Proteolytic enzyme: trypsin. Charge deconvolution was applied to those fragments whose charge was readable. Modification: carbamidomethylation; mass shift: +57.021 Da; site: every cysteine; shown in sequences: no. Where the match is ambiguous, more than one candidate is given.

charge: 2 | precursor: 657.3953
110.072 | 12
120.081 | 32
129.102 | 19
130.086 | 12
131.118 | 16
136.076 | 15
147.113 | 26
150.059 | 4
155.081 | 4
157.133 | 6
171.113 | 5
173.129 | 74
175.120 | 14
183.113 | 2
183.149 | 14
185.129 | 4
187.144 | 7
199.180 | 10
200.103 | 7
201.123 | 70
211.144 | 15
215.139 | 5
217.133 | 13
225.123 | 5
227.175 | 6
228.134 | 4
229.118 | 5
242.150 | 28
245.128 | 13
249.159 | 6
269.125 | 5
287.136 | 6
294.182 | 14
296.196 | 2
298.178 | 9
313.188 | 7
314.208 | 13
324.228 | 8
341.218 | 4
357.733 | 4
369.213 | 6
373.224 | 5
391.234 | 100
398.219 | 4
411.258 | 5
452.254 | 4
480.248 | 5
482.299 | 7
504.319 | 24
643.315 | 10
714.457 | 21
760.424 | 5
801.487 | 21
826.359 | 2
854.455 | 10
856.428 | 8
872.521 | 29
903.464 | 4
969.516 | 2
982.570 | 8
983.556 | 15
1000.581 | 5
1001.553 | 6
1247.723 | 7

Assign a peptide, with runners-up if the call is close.
1) SLLQASPILPFK [almost certain]

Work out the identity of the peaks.
  391.234 y3
  173.129 a2
  201.123 b2
  120.081 immonium F
  872.521 y8
  242.150 int(LQ)
  147.113 y1
  504.319 y4
  801.487 y7
  714.457 y6
  129.102 y1-H2O
  211.144 int(PI)
  983.556 y9-NH3
  183.149 int(PI-CO)
  294.182 y2
  217.133 int(PF-CO)
  245.128 int(PF)
  314.208 b3
  130.086 y1-NH3
  199.180 int(LL-CO)
  298.178 int(SPI)
  982.570 y9-H2O
  324.228 int(PIL)
  313.188 int(LQA)
  200.103 int(QA)
  369.213 int(ASPI)
  287.136 int(QAS)
  227.175 int(LL)
  1000.581 y9
  373.224 y3-H2O
  269.125 int(QAS-H2O)
  411.258 int(SPIL)
  357.733 y6 2+
  183.113 b2-H2O
  296.196 b3-H2O

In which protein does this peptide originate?
15-cis-phytoene synthase (SFRICE_002184, A0A2H1W0T0, Spodoptera frugiperda), residues 295 to 306 (shared; other genes: 1).

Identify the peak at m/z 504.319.
The ion y4 gives the peak at m/z 504.319; it corresponds to the last 4 residues (LPFK), charge 1+.

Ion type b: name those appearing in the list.
b2 and b3.